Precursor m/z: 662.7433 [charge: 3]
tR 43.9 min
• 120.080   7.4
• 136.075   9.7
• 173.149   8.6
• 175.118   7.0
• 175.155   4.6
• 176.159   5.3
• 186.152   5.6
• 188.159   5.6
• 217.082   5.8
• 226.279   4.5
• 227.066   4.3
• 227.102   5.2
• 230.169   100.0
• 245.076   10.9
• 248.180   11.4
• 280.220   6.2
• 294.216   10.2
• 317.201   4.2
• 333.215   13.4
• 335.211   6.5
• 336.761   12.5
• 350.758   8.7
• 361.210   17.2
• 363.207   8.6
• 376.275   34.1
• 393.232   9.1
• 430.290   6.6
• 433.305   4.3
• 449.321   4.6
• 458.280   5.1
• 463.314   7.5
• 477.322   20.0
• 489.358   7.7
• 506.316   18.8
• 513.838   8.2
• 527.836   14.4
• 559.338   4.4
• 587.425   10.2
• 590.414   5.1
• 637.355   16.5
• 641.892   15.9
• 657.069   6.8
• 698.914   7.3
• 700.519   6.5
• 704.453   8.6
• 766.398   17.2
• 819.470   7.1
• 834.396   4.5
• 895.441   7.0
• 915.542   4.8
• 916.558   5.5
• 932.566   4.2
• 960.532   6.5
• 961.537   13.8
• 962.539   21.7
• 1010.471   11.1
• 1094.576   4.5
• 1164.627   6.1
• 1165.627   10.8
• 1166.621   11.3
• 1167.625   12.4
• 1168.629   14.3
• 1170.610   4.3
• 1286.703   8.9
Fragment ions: 230.169 = intact tag, 294.216 = b1++, 350.758 = b2++, 376.275 = y1, 458.280 = y6-NH3++, 463.314 = b4++, 477.322 = y2, 527.836 = b5++, 587.425 = b1, 590.414 = y3, 641.892 = b7++, 657.069 = precursor-NH3+++, 698.914 = b8++, 700.519 = b2, 704.453 = y4, 819.470 = y5, 915.542 = y6-NH3, 932.566 = y6, 1286.703 = y9
Peptide matches:
1. [TMT6plex]-K[TMT6plex]IPQELN[Deamidated]NITK[TMT6plex] [98%]
Modifications: a TMT 6/10/11-plex tag on the N-terminus, a TMT 6/10/11-plex tag on K1, deamidation on N7 and a TMT 6/10/11-plex tag on K11
Elemental formula: C81[13C]12H159N18[15N]3O25
Theoretical neutral mass: 1985.2130 Da
Precursor mass error: -2.5 ppm
Intensity explained: 42%
Measured neutral mass: 1985.208 Da
Residues whose order the peaks leave open: P3-Q4

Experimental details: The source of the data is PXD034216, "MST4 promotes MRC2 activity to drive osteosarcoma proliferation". The sample material stems from Homo sapiens. The digesting enzyme was trypsin. Spectra were acquired by HCD fragmentation; the instrument was Orbitrap Fusion.